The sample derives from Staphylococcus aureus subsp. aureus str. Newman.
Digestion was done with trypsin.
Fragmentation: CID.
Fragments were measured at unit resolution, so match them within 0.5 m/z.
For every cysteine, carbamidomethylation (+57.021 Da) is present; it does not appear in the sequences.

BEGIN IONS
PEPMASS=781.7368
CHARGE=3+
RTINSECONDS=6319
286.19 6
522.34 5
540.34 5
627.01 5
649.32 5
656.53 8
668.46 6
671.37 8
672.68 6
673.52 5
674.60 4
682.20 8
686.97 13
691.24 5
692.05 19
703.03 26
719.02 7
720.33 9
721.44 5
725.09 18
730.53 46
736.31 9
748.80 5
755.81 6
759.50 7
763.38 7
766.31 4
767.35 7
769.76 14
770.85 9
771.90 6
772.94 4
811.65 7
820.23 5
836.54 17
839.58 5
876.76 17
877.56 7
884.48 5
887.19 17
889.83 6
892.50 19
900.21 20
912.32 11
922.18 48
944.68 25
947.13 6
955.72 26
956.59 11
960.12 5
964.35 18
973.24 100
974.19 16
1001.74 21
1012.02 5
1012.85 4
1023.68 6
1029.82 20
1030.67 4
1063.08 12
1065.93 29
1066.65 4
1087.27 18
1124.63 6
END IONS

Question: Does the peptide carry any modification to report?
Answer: Yes; a heavy SILAC label on R21.

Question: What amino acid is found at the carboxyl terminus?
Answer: R, arginine.

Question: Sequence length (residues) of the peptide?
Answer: The peptide has 21 residues.

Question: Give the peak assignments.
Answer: {"1124.63": "y9", "682.20": "y11 2+", "730.53": "y12 2+", "836.54": "y14 2+", "887.19": "y15 2+", "944.68": "y16 2+", "973.24": "y17 2+", "1029.82": "y18 2+", "686.97": "y18 3+", "1087.27": "y19 2+", "725.09": "y19 3+", "286.19": "b3", "884.48": "b9", "947.13": "b18 2+", "767.35": "b8-H2O"}

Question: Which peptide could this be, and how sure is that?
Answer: GIDIGDTIVPHTPFTQLSEHR(+10)
How sure: 99%
Also possible: none close